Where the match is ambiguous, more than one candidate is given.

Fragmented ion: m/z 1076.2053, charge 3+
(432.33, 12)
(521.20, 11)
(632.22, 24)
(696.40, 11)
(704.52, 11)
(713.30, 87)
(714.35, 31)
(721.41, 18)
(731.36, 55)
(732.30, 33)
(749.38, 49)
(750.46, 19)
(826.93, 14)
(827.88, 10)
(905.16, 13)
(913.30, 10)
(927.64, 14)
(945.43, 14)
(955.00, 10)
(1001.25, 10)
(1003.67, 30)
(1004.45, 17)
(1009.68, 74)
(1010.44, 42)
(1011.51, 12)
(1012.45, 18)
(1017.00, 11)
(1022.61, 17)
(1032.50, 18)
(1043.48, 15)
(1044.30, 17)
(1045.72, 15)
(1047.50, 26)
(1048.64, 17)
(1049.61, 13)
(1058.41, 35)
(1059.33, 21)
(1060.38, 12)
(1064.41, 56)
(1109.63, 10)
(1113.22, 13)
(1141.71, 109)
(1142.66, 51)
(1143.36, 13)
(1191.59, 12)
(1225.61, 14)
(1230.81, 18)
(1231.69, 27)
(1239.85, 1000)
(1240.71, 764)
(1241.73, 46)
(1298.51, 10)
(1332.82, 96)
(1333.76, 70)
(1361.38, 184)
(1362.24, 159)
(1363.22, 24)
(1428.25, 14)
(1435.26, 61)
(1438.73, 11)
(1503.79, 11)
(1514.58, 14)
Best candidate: VTTGFGWPVGMATLADEVGIDVAAHVAEDLGK, 0.90
Mods: none; Molecular formula: C144H224N36O46S; Calculated monoisotopic mass: 3225.6016 Da; Precursor mass error: -2.3 ppm; Intensity explained: 46%; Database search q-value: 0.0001; Residues the ladder does not order: V1-T2, T3-F5, P8-V9, G10-M11, A12-V26, A27-K32
Identified fragments: 632.22 y6, 713.30 y7-18, 749.38 b7, 750.46 b7+i, 1009.68 y30(3+), 1047.50 y21(2+), 1141.71 y23(2+), 1239.85 y25(2+), 1332.82 y26(2+), 1361.38 y27(2+)

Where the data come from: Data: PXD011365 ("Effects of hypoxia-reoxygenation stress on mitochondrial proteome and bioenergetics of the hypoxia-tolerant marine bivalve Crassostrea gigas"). The material is from Magallana gigas. Experimental condition: material: gill mitochondria; extract: phosphoprotein-enriched mitochondrial proteins. Proteins were proteolysed with trypsin. Fragmentation = CID. MS2 resolution: low (0.5 m/z tolerance).